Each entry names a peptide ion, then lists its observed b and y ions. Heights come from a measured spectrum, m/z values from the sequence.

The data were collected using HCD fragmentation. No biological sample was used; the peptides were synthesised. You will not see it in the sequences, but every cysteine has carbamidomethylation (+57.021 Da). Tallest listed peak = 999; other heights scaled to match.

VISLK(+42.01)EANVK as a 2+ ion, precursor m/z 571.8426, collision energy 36
147.113 [100] [y1], 213.160 [300] [b2], 246.181 [60] [y2], 300.192 [110] [b3], 360.224 [190] [y3]
365.708 [90] [y6(2+)], 422.250 [60] [y7(2+)], 431.261 [310] [y4], 465.766 [20] [y8(2+)], 560.304 [370] [y5]
730.409 [589] [y6], 843.493 [140] [y7], 930.525 [999] [y8], 1043.609 [50] [y9]

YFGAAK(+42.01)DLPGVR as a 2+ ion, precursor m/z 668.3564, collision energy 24
175.119 [90] [y1], 311.139 [330] [b2], 331.209 [50] [y3], 368.160 [270] [b3], 413.743 [40] [y7(2+)]
428.262 [639] [y4], 439.198 [160] [b4], 449.261 [100] [y8(2+)], 484.780 [50] [y9(2+)], 510.235 [100] [b5]
513.291 [270] [y10(2+)], 541.346 [210] [y5], 586.825 [270] [y11(2+)], 656.373 [460] [y6], 680.340 [140] [b6]
795.367 [80] [b7], 826.478 [400] [y7], 897.515 [519] [y8], 908.451 [160] [b8], 968.552 [150] [y9]
1005.504 [10] [b9], 1025.574 [999] [y10], 1161.594 [40] [b11], 1172.642 [40] [y11]

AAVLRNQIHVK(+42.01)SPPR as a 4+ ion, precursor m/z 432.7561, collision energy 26
143.081 [70] [b2], 363.219 [30] [y6(2+)], 369.224 [20] [y3], 431.748 [40] [y7(2+)], 456.257 [40] [y4]
458.597 [30] [y11(3+)], 496.292 [270] [y12(3+)], 529.314 [999] [y13(3+)], 552.993 [589] [y14(3+)], 609.341 [20] [y10(2+)]
626.362 [60] [y5], 725.430 [50] [y6], 862.489 [20] [y7]

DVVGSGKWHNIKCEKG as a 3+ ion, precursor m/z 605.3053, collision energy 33
204.134 [191] [y2], 215.103 [705] [b2], 314.171 [59] [b3], 367.697 [29] [y6(2+)], 371.193 [29] [b4]
483.743 [44] [b9(2+)], 493.208 [162] [y4], 515.246 [29] [b6], 586.287 [88] [y9(2+)], 597.307 [88] [b11(2+)]
621.302 [132] [y5], 650.335 [73] [y10(2+)], 678.846 [147] [y11(2+)], 722.362 [206] [y12(2+)], 734.387 [73] [y6]
750.872 [999] [y13(2+)], 800.407 [925] [y14(2+)], 848.429 [103] [y7], 985.488 [88] [y8], 1171.568 [59] [y9]

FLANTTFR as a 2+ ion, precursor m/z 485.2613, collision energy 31
175.119 [40] [y1], 261.160 [190] [b2], 322.187 [20] [y2], 332.197 [20] [b3], 423.235 [40] [y3]
524.283 [80] [y4], 638.326 [230] [y5], 709.363 [999] [y6], 822.447 [120] [y7]

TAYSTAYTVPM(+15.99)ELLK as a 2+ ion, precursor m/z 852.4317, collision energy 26
147.113 [30] [y1], 173.092 [120] [b2], 260.197 [40] [y2], 336.155 [170] [b3], 373.281 [20] [y3]
423.187 [90] [b4], 502.324 [20] [y4], 524.235 [40] [b5], 595.272 [130] [b6], 746.412 [999] [y6]
758.336 [50] [b7], 766.389 [20] [y13(2+)], 845.480 [300] [y7], 859.383 [30] [b8], 946.528 [559] [y8]
958.452 [20] [b9], 1109.591 [669] [y9], 1180.628 [320] [y10], 1281.676 [160] [y11], 1368.708 [150] [y12]
1531.771 [20] [y13]

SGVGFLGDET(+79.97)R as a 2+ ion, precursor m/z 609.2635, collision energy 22
145.061 [20] [b2], 175.119 [40] [y1], 244.129 [240] [b3], 301.151 [170] [b4], 356.133 [20] [y2]
385.658 [20] [y6(2+)], 448.219 [300] [b5], 459.192 [30] [y7(2+)], 485.176 [50] [y3], 487.703 [100] [y8(2+)]
537.237 [300] [y9(2+)], 561.303 [370] [b6], 565.748 [70] [y10(2+)], 657.224 [999] [y5], 733.352 [20] [b8]
770.308 [719] [y6], 862.394 [50] [b9], 917.376 [250] [y7], 974.398 [879] [y8], 1073.466 [20] [y9]

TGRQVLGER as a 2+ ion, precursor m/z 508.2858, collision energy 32
159.076 [70] [b2], 175.119 [999] [y1], 315.178 [150] [b3], 361.183 [160] [y3], 429.251 [40] [y7(2+)]
443.236 [50] [b4], 457.762 [50] [y8(2+)], 474.267 [200] [y4], 542.305 [100] [b5], 573.336 [140] [y5]
655.389 [170] [b6], 701.394 [220] [y6], 712.410 [50] [b7], 841.453 [649] [b8]

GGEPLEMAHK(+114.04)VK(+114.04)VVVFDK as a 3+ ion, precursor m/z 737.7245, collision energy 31
115.050 [190] [b2], 147.113 [300] [y1], 244.093 [140] [b3], 262.140 [100] [y2], 341.146 [70] [b4]
409.208 [240] [y3], 508.277 [130] [y4], 583.272 [60] [b6], 607.345 [140] [y5], 645.382 [70] [y9(2+)]
706.413 [120] [y6], 713.912 [190] [y10(2+)], 749.430 [120] [y11(2+)], 814.951 [220] [y12(2+)], 879.472 [460] [y13(2+)]
936.014 [340] [y14(2+)], 948.551 [140] [y7], 975.517 [100] [b16(2+)], 984.540 [999] [y15(2+)], 1047.620 [70] [y8]

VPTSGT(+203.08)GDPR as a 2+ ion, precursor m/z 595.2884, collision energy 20
197.128 [10] [b2], 272.172 [999] [y2], 545.754 [60] [y9(2+)], 892.401 [10] [y7], 918.405 [500] [b8]
993.448 [20] [y8]

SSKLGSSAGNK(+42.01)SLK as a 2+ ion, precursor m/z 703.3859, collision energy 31
147.113 [50] [y1], 175.071 [20] [b2], 260.197 [40] [y2], 303.166 [160] [b3], 347.229 [60] [y3]
416.250 [330] [b4], 473.272 [80] [b5], 517.334 [30] [y4], 560.304 [40] [b6], 616.354 [340] [y12(2+)]
631.377 [30] [y5], 647.336 [20] [b7], 659.870 [70] [y13(2+)], 688.399 [140] [y6], 718.373 [20] [b8]
759.436 [130] [y7], 846.468 [200] [y8], 889.437 [20] [b10], 933.500 [210] [y9], 990.521 [999] [y10]
1059.543 [20] [b11], 1103.605 [529] [y11], 1146.575 [10] [b12], 1231.700 [20] [y12], 1259.659 [20] [b13]